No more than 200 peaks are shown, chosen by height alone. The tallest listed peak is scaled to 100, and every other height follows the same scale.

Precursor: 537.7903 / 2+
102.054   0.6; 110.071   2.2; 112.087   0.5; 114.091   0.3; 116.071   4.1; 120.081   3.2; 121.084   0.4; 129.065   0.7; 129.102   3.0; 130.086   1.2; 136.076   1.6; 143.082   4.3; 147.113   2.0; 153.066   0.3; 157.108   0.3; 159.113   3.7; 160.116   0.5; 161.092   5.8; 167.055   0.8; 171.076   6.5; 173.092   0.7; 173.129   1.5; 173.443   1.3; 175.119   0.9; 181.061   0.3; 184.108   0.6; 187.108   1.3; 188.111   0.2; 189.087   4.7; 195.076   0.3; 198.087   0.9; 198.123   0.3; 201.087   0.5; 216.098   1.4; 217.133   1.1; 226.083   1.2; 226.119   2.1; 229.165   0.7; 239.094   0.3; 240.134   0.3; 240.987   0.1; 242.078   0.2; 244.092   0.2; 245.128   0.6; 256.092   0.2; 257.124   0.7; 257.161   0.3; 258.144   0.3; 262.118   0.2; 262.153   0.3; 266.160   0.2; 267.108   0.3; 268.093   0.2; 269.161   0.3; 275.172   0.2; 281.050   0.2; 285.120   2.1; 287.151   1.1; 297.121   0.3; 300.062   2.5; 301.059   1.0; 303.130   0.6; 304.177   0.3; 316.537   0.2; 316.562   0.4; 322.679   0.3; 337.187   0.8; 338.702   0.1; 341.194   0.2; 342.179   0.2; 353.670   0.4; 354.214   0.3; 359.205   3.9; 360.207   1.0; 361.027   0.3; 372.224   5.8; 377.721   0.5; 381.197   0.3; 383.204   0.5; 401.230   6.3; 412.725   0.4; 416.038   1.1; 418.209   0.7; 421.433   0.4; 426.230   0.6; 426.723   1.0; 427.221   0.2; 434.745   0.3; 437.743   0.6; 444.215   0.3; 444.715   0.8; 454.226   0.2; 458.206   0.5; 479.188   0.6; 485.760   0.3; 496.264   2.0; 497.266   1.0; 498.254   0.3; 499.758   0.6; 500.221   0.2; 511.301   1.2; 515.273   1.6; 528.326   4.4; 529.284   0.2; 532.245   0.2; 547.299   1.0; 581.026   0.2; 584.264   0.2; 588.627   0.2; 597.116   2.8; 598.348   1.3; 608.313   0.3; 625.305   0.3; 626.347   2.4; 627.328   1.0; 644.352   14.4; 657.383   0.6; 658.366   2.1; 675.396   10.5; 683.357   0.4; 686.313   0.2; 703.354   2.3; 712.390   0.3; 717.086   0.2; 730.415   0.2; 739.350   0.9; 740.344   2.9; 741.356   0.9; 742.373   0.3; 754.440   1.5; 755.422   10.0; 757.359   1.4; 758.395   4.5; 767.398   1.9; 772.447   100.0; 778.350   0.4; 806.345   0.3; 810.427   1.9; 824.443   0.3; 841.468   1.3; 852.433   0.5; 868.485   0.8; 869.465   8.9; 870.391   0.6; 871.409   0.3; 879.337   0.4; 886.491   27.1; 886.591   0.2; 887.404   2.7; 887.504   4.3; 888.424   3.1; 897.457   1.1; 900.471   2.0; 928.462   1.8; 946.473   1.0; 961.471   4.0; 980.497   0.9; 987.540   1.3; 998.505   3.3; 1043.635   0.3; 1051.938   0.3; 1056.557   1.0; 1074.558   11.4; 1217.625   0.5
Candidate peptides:
1. STNPFRPQK	99%
PTMs: none; Formula: C47H75N15O14; Precursor mass error: +4.0 ppm; Bonds covered: 8 of 8
Interpreted peaks:
| m/z | ion |
|---|---|
| 147.113 | y1 |
| 275.172 | y2 |
| 372.224 | y3 |
| 528.326 | y4 |
| 675.396 | y5 |
| 772.447 | y6 |
| 886.491 | y7 |
| 987.540 | y8 |
| 189.087 | b2 |
| 303.130 | b3 |
| 703.354 | b6 |
| 928.462 | b8 |
| 129.102 | y1-H2O |
| 130.086 | y1-NH3 |
| 257.161 | y2-H2O |
| 258.144 | y2-NH3 |
| 354.214 | y3-H2O |
| 511.301 | y4-NH3 |
| 658.366 | y5-NH3 |
| 755.422 | y6-NH3 |
| 869.465 | y7-NH3 |
| 485.760 | y8-NH3++ |
| 171.076 | b2-H2O |
| 285.120 | b3-H2O |
| 161.092 | a2 |
| 900.471 | a8 |
| 198.087 | internal TN-H2O |
| 198.123 | internal PQ-CO |
| 216.098 | internal TN |
| 217.133 | internal PF-CO |
| 226.119 | internal PQ |
| 245.128 | internal PF |
| 304.177 | internal FR |
| 401.230 | internal PFR |
| 515.273 | internal NPFR |
| 112.087 | immonium R-NH3 |
| 120.081 | immonium F |
| 121.084 | immonium F M+1 |

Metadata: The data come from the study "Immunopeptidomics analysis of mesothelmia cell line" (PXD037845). This one is from Homo sapiens. Keep in mind that nobody digested this sample with a protease before measuring it. MS instrument: Orbitrap Fusion.